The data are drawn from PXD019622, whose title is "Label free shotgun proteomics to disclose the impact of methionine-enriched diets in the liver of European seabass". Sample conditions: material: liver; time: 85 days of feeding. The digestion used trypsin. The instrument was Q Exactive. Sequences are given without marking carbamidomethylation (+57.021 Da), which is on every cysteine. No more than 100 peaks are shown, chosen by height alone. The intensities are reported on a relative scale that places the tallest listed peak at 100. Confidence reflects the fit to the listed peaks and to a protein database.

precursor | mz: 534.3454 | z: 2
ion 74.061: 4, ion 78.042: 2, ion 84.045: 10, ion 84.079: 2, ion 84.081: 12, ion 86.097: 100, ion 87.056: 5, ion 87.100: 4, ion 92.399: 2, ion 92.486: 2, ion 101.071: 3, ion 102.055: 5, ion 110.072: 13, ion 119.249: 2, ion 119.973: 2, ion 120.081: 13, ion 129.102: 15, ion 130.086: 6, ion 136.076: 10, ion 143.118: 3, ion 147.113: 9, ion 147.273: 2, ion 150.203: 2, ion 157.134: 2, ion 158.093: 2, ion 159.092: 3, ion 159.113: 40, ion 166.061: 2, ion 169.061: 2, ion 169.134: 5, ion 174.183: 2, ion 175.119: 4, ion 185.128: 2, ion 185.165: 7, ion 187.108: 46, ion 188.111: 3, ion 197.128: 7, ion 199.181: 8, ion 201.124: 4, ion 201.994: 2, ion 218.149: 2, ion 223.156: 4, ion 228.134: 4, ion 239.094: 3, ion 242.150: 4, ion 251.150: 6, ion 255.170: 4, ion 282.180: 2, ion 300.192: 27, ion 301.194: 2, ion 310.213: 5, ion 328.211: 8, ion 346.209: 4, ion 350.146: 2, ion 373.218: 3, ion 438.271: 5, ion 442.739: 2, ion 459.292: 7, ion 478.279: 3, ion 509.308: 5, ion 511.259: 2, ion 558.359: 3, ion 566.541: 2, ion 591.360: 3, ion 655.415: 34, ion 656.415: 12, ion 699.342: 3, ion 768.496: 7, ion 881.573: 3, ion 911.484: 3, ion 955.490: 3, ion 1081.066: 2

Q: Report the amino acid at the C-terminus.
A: K, that is, lysine.

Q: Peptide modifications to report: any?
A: No, nothing to report.

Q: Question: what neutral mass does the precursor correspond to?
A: Multiplying (m/z − 1.00728) by 2 gives a neutral mass of 1066.676 Da.

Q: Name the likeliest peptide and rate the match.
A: SVLLPVLQAK
Certainty: very high, 99%

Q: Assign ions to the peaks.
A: 86.097: imm(L/I); 187.108: b2; 159.113: a2; 655.415: y6; 300.192: b3; 129.102: y1-H2O; 656.415: y6 13C; 84.081: imm(K-NH3); 84.045: imm(Q-NH3); 147.113: y1; 328.211: y6^2; 459.292: y4; 197.128: internal PV; 768.496: y7; 130.086: y1-NH3; 509.308: internal PVLQA; 310.213: internal LPV; 438.271: internal PVLQ; 169.134: internal PV-CO; 242.150: internal LQ; 346.209: y3; 87.100: imm(L/I) 13C; 201.124: y2-NH3; 558.359: y5; 188.111: b2 13C; 101.071: imm(Q); 881.573: y8; 282.180: b3-H2O; 301.194: b3 13C; 218.149: y2

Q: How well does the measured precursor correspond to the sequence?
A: Theoretical m/z = 534.3448, thus error = +1.1 ppm.